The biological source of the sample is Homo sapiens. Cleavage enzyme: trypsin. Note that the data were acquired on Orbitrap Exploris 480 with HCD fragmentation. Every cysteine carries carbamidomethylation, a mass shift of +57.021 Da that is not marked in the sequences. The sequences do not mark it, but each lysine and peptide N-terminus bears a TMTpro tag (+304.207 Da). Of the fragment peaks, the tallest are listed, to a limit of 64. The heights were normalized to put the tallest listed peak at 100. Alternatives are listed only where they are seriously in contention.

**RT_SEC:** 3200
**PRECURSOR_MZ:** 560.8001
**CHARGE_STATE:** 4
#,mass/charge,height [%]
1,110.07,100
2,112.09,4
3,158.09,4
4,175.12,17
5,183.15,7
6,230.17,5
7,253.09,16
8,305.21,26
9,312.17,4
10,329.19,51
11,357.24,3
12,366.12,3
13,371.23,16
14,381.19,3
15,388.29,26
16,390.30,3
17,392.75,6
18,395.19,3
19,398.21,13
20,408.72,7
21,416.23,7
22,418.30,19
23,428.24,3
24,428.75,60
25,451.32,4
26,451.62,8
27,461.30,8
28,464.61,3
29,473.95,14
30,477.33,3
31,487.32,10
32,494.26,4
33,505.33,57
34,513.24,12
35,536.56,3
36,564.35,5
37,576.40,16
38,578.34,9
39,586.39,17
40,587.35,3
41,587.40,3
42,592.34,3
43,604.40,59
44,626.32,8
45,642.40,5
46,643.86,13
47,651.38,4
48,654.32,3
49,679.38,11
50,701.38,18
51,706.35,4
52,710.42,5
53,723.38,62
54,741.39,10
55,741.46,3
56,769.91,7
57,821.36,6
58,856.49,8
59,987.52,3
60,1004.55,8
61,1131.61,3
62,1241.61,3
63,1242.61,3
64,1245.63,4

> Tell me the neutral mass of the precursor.
From (m/z − 1.00728) × 4 we get 2239.171 Da.

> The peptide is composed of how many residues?
The peptide is 14 residues long.

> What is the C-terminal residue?
That is arginine (R).

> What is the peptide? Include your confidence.
LSVHDMKPLDS[Phospho]PGR
Probability: 0.99

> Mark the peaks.
- imm H, 110.07
- y7-H3PO4, 723.38
- b5²⁺, 428.75
- b3, 604.40
- b2, 505.33
- y3, 329.19
- tag ion, 305.21
- b1, 418.30
- y10-H3PO4²⁺, 701.38
- y1, 175.12
- b3-H2O, 586.39
- b4²⁺, 371.23
- a3, 576.40
- internal HD, 253.09
- b7³⁺, 473.95
- y9-H3PO4²⁺, 643.86
- y4-H3PO4, 398.21
- y5-H3PO4, 513.24
- internal DMK, 679.38
- b2-H2O, 487.32
- y8-H3PO4²⁺, 578.34
- y6-H3PO4, 626.32
- b5, 856.49
- y11-H3PO4²⁺, 769.91
- y7, 821.36
- internal MK, 564.35
- b6²⁺, 494.26
- y3-NH3, 312.17
- y1-NH3, 158.09
- imm R-NH3, 112.09
- b6, 987.52
- a2, 477.33
- a1, 390.30
- b4, 741.46

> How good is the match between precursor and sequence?
The calculated m/z is 560.7993, so the error is +1.4 ppm.

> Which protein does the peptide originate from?
Thyroid receptor-interacting protein 11 (TRIP11, Q15643), residues 1881 to 1894.

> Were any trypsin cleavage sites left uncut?
No missed cleavages.